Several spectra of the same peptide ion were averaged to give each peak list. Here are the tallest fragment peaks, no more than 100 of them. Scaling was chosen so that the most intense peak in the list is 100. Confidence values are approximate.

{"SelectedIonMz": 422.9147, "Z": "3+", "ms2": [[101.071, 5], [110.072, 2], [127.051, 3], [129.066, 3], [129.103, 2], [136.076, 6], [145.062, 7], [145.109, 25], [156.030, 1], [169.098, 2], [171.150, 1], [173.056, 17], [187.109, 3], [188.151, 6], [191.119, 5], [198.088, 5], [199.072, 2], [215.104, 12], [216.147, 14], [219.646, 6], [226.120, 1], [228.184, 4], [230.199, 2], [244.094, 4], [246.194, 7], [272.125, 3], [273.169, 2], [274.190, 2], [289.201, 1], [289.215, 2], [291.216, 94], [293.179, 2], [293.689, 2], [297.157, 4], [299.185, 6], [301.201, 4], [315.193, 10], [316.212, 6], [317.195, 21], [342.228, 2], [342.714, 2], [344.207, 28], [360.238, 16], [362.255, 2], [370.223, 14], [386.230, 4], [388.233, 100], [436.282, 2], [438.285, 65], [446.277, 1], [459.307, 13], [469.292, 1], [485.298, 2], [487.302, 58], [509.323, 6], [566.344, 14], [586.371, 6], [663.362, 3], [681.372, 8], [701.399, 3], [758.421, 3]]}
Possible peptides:
#1 [iTRAQ4plex]-ATAVVDGAFK[iTRAQ4plex] (high, 99%)
Mods: an iTRAQ 4-plex tag on the N-terminus and an iTRAQ 4-plex tag on K10 | Chemical formula: C52[13C]6H95N13[15N]2O16 | Intensity explained: 82% | Bond coverage: 9 of 9 | Stretches of unproven order: none
Marked peaks:
  291.216 y1
  438.285 y2
  219.646 y2++
  509.323 y3
  566.344 y4
  681.372 y5
  216.147 b1
  317.195 b2
  388.233 b3
  487.302 b4
  586.371 b5
  701.399 b6
  758.421 b7
  274.190 y1-NH3
  663.362 y5-H2O
  299.185 b2-H2O
  370.223 b3-H2O
  469.292 b4-H2O
  188.151 a1
  289.201 a2
  360.238 a3
  459.307 a4
  101.071 int GA-CO
  129.066 int GA
  145.062 int DG-CO
  173.056 int DG
  187.109 int VD-CO
  215.104 int VD
  244.094 int DGA
  272.125 int VDG
  145.109 tag ion

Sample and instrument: Organism of origin: Plasmodium falciparum. Tandem mass spectra were obtained by HCD.